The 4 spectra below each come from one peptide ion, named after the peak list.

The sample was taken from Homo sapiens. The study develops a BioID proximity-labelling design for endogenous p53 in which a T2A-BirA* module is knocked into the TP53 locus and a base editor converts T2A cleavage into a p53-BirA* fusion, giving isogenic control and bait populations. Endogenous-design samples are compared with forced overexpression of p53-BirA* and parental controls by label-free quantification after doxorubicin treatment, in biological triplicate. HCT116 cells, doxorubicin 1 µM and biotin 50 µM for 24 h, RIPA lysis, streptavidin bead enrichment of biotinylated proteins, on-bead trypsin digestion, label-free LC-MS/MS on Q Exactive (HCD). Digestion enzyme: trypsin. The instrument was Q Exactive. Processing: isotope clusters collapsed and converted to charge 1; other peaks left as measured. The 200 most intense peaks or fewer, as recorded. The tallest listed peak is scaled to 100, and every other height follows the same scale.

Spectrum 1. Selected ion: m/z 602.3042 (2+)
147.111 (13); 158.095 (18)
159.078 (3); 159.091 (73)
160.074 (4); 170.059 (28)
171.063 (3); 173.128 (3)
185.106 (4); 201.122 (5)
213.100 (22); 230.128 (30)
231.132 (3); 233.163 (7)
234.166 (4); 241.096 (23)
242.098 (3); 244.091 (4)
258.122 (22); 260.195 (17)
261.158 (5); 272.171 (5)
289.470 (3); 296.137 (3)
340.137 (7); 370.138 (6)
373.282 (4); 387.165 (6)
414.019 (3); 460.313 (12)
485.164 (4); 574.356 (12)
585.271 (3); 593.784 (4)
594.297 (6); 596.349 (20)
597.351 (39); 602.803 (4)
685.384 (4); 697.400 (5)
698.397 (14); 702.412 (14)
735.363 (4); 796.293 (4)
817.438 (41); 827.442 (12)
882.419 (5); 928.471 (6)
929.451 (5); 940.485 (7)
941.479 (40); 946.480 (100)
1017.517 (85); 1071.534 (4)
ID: WAEDQNSLLK, 0.99
Chemical formula: C53H82N14O18; Calculated monoisotopic mass: 1202.5932 Da
Fragment assignments: 147.111 y1; 159.091 immonium W; 173.128 internal SL-CO; 201.122 internal SL; 230.128 a2; 231.132 a2 isotope; 244.091 internal DQ; 258.122 b2; 260.195 y2; 373.282 y3; 387.165 b3; 460.313 y4; 574.356 y5; 593.784 prec-NH3²⁺; 685.384 y6-NH3; 702.412 y6; 817.438 y7; 928.471 y8-H2O; 929.451 y8-NH3; 946.480 y8; 1017.517 y9

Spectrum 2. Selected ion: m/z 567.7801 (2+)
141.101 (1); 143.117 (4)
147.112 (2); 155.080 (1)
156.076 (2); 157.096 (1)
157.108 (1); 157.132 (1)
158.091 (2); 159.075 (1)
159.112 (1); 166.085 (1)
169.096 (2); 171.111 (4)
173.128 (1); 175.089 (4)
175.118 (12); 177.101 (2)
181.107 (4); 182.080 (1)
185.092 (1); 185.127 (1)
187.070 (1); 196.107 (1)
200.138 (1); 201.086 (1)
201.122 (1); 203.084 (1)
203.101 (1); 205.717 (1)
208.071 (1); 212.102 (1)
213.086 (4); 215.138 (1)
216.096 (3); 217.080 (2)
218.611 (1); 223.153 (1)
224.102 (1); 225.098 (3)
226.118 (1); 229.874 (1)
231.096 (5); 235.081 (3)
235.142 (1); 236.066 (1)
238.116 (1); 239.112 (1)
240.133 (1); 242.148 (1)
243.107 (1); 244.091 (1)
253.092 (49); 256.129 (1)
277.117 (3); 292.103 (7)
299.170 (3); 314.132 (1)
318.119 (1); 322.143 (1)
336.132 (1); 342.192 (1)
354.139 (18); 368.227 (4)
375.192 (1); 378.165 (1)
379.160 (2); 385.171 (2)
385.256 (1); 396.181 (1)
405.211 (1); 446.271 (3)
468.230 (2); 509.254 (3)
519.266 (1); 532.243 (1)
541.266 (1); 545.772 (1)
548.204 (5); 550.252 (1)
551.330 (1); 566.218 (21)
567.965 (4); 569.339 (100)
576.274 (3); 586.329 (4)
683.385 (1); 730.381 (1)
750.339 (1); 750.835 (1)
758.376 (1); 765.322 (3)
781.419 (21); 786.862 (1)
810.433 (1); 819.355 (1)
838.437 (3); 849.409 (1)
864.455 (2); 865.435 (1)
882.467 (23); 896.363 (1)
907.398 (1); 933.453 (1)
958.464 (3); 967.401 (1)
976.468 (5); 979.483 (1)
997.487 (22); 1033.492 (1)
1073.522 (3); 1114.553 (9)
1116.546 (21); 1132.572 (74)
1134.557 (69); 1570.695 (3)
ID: HDTPDPSPLR, 0.99
Chemical formula: C48H75N15O17; Calculated monoisotopic mass: 1133.5465 Da
Fragment assignments: 157.108 y1-H2O; 158.091 y1-NH3; 175.118 y1; 225.098 a2; 235.081 b2-H2O; 253.092 b2; 314.132 internal DTP; 336.132 b3-H2O; 354.139 b3; 368.227 y3-NH3; 385.256 y3; 548.204 b5-H2O; 551.330 y5-H2O; 781.419 y7; 864.455 y8-H2O; 865.435 y8-NH3; 882.467 y8; 979.483 y9-H2O; 997.487 y9; 1134.557 prec

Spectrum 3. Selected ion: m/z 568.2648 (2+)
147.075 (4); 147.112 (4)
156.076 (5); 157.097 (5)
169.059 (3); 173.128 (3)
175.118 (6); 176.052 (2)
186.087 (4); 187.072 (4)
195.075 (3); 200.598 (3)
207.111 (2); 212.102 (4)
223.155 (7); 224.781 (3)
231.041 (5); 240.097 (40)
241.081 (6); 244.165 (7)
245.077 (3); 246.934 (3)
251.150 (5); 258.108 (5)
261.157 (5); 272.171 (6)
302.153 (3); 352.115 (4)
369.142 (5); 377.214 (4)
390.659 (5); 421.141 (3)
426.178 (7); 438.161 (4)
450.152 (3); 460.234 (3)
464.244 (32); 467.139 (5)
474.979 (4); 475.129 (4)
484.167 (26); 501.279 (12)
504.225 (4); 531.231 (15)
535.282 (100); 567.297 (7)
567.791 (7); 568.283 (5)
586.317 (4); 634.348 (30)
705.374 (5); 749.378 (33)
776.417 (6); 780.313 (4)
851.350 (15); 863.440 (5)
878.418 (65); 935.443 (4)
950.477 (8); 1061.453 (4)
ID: EQEDVASTTR, 0.99
Chemical formula: C44H74N14O21; Calculated monoisotopic mass: 1134.5153 Da
Fragment assignments: 175.118 y1; 240.097 b2-H2O; 241.081 b2-NH3; 245.077 internal ED; 258.108 b2; 369.142 b3-H2O; 377.214 y3; 464.244 y4; 484.167 b4-H2O; 535.282 y5; 634.348 y6; 749.378 y7; 878.418 y8

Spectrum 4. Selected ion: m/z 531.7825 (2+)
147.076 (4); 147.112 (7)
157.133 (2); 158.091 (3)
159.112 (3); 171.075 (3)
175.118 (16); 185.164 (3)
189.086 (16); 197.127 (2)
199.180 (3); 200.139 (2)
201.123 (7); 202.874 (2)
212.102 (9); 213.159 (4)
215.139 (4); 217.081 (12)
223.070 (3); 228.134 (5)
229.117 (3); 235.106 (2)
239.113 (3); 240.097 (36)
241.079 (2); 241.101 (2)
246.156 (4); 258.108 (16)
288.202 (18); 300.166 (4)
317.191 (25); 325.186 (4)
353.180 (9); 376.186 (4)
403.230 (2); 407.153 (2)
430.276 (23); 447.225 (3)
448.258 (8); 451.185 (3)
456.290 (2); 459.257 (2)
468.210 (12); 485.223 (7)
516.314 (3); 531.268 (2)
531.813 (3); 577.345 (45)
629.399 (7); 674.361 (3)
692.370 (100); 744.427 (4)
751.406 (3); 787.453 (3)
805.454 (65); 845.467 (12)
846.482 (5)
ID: EQIDFLAAR, 0.99
Chemical formula: C47H75N13O15; Calculated monoisotopic mass: 1061.5506 Da
Fragment assignments: 158.091 y1-NH3; 175.118 y1; 201.123 internal ID-CO; 229.117 internal ID; 240.097 b2-H2O; 241.079 b2-NH3; 241.101 b2-H2O isotope; 246.156 y2; 258.108 b2; 300.166 y3-NH3; 317.191 y3; 353.180 b3-H2O; 376.186 internal IDF; 403.230 y7²⁺; 430.276 y4; 447.225 internal DFLA; 468.210 b4-H2O; 577.345 y5; 674.361 y6-H2O; 692.370 y6; 805.454 y7